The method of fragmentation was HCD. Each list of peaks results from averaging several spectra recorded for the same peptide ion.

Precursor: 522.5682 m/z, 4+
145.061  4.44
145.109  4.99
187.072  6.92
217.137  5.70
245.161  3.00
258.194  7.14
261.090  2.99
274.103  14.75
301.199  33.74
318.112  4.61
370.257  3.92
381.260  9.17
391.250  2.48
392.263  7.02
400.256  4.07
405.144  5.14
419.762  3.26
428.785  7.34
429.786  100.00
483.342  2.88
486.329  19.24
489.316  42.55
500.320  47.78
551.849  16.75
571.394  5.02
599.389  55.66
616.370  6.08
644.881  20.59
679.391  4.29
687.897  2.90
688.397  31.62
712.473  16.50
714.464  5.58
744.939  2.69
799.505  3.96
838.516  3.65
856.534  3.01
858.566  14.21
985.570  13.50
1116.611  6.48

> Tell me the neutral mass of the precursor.
Applying (m/z − 1.00728) × 4 yields 2086.244 Da.

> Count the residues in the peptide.
15 residues.

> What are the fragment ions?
{"y2 +TK(+144.10)": 392.263, "y3 +P": 489.316, "y3²⁺": 245.161, "y4²⁺ +K(+144.10)": 381.260, "y5 +P": 858.566, "y5²⁺": 429.786, "y6²⁺ +L": 486.329, "y7²⁺ +M": 551.849, "y8²⁺ +E": 616.370, "y9²⁺ +G": 644.881, "y10²⁺ +S": 688.397, "y11²⁺ +L": 744.939, "b1 +(+144.10)-L": 258.194, "b3 +LE": 500.320, "b4 +V": 599.389, "b5 +L": 712.473, "b6 +S": 799.505, "b7 +G": 856.534, "b8 +E": 985.570, "b9 +M": 1116.611, "y10-H2O²⁺": 679.391, "b7-H2O": 838.516, "a4": 571.394, "internal SG": 145.061, "internal GE": 187.072, "internal EM": 261.090, "internal SGE": 274.103, "internal GEM": 318.112, "internal PK(+144.10)": 370.257, "internal SGEM": 405.144, "internal LPK(+144.10)": 483.342, "tag ion": 145.109}

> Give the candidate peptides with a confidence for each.
1. (+144.10)-LLEVLSGEMLPK(+144.10)PTK(+144.10) (99%)

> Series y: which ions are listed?
y2, y3, y4, y5, y6, y7, y8, y9, y10 and y11.

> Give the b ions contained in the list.
b1, b3, b4, b5, b6, b7, b8 and b9.